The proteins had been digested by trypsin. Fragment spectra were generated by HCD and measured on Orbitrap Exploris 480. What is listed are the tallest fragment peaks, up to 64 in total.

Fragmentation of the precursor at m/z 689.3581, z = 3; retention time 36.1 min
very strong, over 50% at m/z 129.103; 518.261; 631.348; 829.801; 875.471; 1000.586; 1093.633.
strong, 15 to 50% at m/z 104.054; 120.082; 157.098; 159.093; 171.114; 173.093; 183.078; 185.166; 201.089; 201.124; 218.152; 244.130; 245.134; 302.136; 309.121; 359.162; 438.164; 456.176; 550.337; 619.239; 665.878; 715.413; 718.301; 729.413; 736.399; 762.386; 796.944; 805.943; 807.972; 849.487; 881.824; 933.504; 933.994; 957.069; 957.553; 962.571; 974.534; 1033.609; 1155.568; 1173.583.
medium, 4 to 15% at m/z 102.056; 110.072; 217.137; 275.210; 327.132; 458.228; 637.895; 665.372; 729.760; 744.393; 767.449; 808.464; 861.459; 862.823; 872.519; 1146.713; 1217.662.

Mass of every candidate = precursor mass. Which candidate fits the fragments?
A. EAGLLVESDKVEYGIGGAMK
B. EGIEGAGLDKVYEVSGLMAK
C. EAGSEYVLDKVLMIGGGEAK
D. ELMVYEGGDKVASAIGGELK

Select C (EAGSEYVLDKVLMIGGGEAK). Ion types: b and y; matched: 2 for A, 1 for B, 12 for C and 0 for D.

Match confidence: 99%
Explained peaks: 218.152: y2; 518.261: y6; 631.348: y7; 762.386: y8; 875.471: y9; 974.534: y10; 1217.662: y12; 665.878: y13^2; 715.413: y14^2; 796.944: y15^2; 861.459: y16^2; 201.089: b2; 129.103: y1-H2O; 201.124: y2-NH3; 183.078: b2-H2O; 327.132: b4-H2O; 456.176: b5-H2O; 619.239: b6-H2O; 1173.583: b11-H2O; 102.056: a1; 173.093: a2; 104.054: Imm-M